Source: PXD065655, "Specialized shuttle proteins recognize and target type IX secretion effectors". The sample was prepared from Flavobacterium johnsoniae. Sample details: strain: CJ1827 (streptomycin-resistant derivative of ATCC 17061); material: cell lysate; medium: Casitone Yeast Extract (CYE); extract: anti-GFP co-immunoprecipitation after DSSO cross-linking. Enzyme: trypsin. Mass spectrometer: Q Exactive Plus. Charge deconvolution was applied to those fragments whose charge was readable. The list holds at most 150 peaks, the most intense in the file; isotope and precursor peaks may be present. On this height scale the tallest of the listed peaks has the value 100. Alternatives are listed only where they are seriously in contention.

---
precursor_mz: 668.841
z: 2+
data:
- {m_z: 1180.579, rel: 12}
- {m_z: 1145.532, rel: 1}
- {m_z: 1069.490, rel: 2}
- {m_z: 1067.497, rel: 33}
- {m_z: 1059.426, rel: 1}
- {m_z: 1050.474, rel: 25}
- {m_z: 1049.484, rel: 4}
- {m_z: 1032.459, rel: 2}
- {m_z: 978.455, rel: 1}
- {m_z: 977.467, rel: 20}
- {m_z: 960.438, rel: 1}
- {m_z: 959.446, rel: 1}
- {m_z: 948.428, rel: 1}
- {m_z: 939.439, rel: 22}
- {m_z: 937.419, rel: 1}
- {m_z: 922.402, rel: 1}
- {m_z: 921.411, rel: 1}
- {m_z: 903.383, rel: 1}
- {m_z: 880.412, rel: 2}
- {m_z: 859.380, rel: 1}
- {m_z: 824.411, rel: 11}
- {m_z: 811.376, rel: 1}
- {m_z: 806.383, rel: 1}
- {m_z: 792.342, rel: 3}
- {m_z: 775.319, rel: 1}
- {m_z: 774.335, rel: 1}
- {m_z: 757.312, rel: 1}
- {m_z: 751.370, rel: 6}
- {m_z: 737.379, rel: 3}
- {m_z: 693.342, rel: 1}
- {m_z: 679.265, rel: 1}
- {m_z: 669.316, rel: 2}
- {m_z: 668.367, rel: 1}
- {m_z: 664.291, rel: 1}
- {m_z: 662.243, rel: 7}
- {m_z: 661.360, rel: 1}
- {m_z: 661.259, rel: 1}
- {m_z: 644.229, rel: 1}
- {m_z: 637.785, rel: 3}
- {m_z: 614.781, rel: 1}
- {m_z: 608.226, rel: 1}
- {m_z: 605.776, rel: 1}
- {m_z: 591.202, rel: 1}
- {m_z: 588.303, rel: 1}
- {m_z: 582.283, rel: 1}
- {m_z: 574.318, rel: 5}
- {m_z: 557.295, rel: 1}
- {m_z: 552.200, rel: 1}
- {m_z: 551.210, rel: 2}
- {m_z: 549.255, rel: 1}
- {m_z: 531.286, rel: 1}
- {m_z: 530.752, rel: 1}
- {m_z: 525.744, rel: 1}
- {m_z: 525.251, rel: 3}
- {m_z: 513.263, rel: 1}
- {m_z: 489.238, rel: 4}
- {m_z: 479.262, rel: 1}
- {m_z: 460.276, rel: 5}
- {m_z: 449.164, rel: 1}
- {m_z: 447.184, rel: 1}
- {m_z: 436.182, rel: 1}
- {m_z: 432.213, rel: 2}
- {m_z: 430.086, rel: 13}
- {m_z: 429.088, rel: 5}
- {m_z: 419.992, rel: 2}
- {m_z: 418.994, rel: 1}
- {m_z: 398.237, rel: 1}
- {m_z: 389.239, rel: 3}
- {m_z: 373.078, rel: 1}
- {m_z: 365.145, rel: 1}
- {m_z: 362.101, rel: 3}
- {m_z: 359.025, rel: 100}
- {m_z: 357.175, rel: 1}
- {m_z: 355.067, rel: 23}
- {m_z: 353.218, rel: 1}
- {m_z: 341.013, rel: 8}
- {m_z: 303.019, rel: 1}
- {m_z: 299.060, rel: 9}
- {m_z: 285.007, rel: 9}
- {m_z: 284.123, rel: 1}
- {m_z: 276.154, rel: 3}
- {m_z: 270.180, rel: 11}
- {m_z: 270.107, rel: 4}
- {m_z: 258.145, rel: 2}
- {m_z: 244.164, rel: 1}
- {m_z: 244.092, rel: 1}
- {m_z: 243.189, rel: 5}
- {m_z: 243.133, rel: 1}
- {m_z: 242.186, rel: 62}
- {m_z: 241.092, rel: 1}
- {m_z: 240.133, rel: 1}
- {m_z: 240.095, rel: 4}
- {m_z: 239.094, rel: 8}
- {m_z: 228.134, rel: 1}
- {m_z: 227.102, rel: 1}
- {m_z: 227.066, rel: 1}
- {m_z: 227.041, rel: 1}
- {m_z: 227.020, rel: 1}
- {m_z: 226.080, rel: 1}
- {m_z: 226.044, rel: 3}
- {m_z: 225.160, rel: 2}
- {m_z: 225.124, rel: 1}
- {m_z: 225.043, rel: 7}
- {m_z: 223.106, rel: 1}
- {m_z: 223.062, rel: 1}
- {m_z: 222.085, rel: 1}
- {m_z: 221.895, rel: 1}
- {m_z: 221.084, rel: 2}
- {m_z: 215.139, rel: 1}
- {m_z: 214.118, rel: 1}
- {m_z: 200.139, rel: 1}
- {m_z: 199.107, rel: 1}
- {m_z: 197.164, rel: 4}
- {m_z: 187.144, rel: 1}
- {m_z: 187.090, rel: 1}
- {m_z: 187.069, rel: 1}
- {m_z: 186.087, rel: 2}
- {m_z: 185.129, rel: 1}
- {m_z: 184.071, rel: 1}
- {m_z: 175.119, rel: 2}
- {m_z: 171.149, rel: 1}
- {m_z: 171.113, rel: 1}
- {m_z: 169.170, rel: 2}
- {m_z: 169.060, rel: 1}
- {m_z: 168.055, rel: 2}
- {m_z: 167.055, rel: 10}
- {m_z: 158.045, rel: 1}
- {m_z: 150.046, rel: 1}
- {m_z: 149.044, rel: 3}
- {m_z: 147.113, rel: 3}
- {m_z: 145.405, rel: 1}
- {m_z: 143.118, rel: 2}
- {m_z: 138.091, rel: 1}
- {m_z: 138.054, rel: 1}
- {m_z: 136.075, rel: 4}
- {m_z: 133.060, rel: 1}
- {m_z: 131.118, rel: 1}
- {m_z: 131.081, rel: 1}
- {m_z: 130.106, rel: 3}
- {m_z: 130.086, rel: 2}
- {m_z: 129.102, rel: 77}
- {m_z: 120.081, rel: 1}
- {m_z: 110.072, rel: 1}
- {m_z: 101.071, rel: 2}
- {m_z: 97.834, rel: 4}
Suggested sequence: (cam)-VLQDSYNALEK
Posterior probability: 85%
Elemental formula: C58H93N15O21 | Share of listed intensity explained: 48% | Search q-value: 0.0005 | Precursor neutral mass: 1335.667 Da | Residues the ladder does not order: none
Fragment ions: 101.07 [immonium Q], 129.10 [a1], 130.09 [y1-NH3], 130.11 [a1 13C], 136.08 [immonium Y], 147.11 [y1], 185.13 [internal-AL], 186.09 [internal-NA], 187.09 [internal-NA 13C], 215.14 [internal-LE-CO], 225.12 [internal-LE-H2O], 242.19 [a2], 243.13 [internal-LE], 243.19 [a2 13C], 244.09 [internal-QD], 258.15 [y2-H2O], 270.18 [b2], 276.15 [y2], 357.18 [internal-LQD], 365.15 [internal-SYN], 389.24 [y3], 398.24 [b3], 436.18 [internal-SYNA], 460.28 [y4], 513.26 [b4], 525.25 [y9-H2O²⁺], 525.74 [y9-NH3²⁺], 557.30 [y5-NH3], 574.32 [y5], 582.28 [b5-H2O], 737.38 [y6], 824.41 [y7], 939.44 [y8], 1049.48 [y9-H2O], 1050.47 [y9-NH3], 1067.50 [y9], 1180.58 [y10]